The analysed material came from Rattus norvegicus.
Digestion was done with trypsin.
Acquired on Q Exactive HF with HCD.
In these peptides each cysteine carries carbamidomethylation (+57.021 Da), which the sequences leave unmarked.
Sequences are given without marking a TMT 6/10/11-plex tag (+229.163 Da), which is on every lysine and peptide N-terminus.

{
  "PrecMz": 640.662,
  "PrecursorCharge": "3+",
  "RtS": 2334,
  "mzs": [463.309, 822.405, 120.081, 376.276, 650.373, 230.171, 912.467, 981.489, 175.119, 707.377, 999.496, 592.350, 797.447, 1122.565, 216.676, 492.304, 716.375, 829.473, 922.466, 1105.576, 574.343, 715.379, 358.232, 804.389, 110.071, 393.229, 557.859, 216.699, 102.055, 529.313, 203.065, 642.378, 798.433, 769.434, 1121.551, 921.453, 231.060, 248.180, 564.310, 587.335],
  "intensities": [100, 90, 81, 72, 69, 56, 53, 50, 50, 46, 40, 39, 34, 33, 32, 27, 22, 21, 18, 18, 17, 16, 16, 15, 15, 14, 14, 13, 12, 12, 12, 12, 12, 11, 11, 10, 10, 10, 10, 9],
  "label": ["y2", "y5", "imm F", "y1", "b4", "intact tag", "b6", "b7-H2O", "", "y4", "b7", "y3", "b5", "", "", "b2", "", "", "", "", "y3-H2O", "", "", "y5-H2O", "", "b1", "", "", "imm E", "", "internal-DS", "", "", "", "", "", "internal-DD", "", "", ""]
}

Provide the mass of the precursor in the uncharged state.
1918.964 Da, which is the difference m/z − 1.00728 multiplied by 3.

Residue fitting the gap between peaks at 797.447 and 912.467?
The gap is 115.020, which matches aspartate (D), residue mass 115.027.

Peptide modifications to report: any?
None.

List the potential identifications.
* YVTGFDSVDDESK, probability 99%

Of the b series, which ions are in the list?
b1, b2, b4, b5, b6 and b7.

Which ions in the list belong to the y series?
y1, y2, y3, y4 and y5.